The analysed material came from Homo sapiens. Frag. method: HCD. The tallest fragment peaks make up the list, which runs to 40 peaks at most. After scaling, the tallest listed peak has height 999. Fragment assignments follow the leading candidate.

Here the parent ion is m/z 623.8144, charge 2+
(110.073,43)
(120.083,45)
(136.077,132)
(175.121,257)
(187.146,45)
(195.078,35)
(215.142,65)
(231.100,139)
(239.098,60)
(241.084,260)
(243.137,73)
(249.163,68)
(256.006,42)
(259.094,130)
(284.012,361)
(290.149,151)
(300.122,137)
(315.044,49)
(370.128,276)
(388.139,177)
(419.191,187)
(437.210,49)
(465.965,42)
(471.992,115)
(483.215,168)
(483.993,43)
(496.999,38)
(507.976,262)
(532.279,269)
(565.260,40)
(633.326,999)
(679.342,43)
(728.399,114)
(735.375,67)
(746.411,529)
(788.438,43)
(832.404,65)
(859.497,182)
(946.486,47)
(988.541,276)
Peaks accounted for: 633.326 -> y5 | 746.411 -> y6 | 988.541 -> y8 | 370.128 -> b3-H2O | 532.279 -> y4 | 241.084 -> b2-H2O | 175.121 -> y1 | 419.191 -> y3 | 859.497 -> y7 | 388.139 -> b3 | 483.215 -> b4-H2O | 290.149 -> y2 | 231.100 -> a2 | 259.094 -> b2 | 728.399 -> y6-H2O | 243.137 -> EL internal | 215.142 -> LT internal | 187.146 -> LT-CO internal
Putative peptide: EEELLTIEDR (prob. 99%)
Precursor error: +4.3 ppm | Intensity explained: 70% | Bond coverage: 8 of 9 | Protein: Interferon-induced helicase C domain-containing protein 1 (IFIH1, Q9BYX4) | Location: 140-149 | Organism: Homo sapiens | Measured neutral mass: 1245.614 Da | Residues whose order the peaks leave open: none